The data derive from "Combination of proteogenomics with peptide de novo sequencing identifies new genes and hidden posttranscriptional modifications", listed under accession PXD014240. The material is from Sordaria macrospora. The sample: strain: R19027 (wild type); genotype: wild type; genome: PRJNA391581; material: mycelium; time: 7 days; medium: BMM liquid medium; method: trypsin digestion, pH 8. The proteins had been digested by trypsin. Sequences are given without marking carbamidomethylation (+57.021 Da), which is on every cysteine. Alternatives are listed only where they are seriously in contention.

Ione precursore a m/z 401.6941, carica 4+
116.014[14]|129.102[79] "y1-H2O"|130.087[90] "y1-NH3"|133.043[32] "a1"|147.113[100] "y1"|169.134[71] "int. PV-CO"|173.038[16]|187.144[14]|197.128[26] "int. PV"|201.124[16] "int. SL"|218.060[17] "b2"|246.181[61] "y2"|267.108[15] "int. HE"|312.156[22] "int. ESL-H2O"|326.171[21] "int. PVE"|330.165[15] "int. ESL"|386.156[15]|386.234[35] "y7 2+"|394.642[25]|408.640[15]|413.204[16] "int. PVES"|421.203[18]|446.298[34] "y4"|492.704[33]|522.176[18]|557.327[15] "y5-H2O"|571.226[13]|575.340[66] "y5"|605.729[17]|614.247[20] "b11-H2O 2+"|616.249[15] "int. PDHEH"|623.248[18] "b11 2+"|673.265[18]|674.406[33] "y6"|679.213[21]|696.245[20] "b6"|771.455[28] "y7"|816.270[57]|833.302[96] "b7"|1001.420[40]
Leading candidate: CGPDHEHPVESLVK
Match probability: 99%
Mods: only the fixed ones
Molecular formula: C68H106N20O23S
Theoretical neutral mass: 1602.7460 Da
Mass error: +0.8 ppm
Intensity explained: 74%
Cleavages seen: 9 of 13
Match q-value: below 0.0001
Protein match: allantoicase (SMACR_02497, A0A8S8ZGK0)
Precursor neutral mass: 1602.747 Da
Order taken from the database: C1-G2, P3-E6